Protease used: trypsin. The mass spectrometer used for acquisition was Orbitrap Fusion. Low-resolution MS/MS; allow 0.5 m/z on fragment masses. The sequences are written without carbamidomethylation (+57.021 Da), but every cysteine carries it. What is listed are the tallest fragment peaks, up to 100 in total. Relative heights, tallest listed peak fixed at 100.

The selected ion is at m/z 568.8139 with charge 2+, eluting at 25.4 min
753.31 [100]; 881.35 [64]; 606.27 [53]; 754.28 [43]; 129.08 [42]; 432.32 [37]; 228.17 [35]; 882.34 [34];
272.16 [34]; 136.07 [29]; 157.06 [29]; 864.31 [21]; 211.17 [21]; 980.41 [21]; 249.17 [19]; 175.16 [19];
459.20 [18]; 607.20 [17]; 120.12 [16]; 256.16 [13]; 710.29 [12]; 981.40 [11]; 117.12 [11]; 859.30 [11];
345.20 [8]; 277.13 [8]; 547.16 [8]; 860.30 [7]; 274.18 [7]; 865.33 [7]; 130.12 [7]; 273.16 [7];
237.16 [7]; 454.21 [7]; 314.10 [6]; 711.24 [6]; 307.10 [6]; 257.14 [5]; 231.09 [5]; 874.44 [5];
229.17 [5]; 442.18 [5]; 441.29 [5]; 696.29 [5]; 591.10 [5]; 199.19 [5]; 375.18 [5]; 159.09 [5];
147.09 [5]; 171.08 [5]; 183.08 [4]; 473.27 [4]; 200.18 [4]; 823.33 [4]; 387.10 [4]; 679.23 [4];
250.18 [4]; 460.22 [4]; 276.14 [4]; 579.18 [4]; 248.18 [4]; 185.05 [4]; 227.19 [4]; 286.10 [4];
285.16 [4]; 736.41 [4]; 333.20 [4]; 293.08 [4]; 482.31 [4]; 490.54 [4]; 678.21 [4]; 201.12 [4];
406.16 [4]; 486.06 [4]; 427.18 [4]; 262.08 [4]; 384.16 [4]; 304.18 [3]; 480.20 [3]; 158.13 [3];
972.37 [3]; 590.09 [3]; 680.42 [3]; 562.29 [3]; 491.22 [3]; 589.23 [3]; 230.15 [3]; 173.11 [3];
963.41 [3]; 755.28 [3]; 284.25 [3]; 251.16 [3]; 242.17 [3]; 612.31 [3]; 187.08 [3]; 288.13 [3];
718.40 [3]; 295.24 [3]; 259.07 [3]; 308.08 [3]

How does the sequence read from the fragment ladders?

Converting the precursor at m/z 568.8139 (2+) to neutral mass gives 1135.613 Da.

The y series is read from the C-terminus and starts from water plus a proton (19.018):
y1 175.16: +156.14 = R
y2 274.18: +99.02 = V
y3 345.20: +71.02 = A
y4 459.20: +114.00 = N
y5 606.27: +147.07 = F
y6 753.31: +147.04 = F
y7 881.35: +128.04 = K/Q
y8 980.41: +99.06 = V
From the last y ion to the whole peptide (MH+): 156.21 = a gap that fits R, or G + V (order open)

b ions read from the N-terminal end; the starting point is a proton (1.007):
b? 157.06: +156.05 = a gap that fits R, or G + V (order open)
b? 384.16: +227.10 = a gap that fits A + R, or K/Q + V, or L/I + N (order open)
b? 678.21: +294.05 = a gap that fits F + F, or F + M(+15.99), or M + Y, or M(+15.99) + M(+15.99) (order open)

Combined: <gap 156.05>V(K/Q)FFNAVR. These steps give only the mass of each gap.

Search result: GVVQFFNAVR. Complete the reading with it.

Gap 156.05 -> GV (156.090)
Peptide mass: 1135.614 Da (calculated).

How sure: 99%
What each peak is: 175.16 y1 | 274.18 y2 | 345.20 y3 | 459.20 y4 | 606.27 y5 | 753.31 y6 | 881.35 y7 | 980.41 y8 | 157.06 b2 | 384.16 b4 | 678.21 b6 | 442.18 y4-NH3 | 589.23 y5-NH3 | 864.31 y7-NH3 | 963.41 y8-NH3 | 129.08 a2 | 228.17 a3 | 256.16 b3 or y2-H2O | 120.12 imm. F | 460.22 y4 isotope | 607.20 y5 isotope | 754.28 y6 isotope | 865.33 y7-NH3 isotope | 882.34 y7 isotope | 981.40 y8 isotope